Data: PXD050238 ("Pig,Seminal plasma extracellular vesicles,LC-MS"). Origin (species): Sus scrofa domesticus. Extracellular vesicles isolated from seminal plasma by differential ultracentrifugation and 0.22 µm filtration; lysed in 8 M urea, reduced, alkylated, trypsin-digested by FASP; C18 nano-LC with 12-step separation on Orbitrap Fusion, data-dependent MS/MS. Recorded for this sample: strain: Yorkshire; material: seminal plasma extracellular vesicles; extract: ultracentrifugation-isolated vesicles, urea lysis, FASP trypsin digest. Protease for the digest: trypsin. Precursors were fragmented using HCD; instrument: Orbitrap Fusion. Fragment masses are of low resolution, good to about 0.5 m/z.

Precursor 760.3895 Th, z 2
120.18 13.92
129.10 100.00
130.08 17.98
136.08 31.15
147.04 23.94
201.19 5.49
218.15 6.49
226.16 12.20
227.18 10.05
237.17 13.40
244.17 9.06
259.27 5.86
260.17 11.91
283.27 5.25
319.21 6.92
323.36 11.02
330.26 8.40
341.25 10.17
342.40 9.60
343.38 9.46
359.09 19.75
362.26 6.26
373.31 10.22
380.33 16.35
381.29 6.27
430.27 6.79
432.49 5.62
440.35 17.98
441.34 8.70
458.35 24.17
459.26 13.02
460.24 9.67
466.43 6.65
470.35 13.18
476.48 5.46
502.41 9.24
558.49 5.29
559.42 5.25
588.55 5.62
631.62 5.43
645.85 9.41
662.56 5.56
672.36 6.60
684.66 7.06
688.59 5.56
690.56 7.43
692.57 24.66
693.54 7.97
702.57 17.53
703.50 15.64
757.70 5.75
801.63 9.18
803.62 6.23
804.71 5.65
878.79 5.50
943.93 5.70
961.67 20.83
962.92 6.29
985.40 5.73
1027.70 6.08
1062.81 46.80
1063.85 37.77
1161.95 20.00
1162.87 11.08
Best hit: DDKVTC(cam)VAEELLK, probability 99%
Calculated monoisotopic mass: 1518.7600 Da; Precursor mass error: +3.0 ppm; Share of listed intensity explained: 51%; Precursor neutral mass: 1518.764 Da; Stretches of unproven order: none
Marked peaks: 129.10 (y1-18), 147.04 (y1), 260.17 (y2), 341.25 (b3-18), 359.09 (b3), 373.31 (y3), 430.27 (a4), 440.35 (b4-18), 458.35 (b4), 502.41 (y4), 631.62 (y5), 645.85 (y11^2+), 684.66 (y6-18), 702.57 (y6), 801.63 (y7), 961.67 (y8), 1062.81 (y9), 1063.85 (y9 iso1), 1161.95 (y10), 1162.87 (y10 iso1)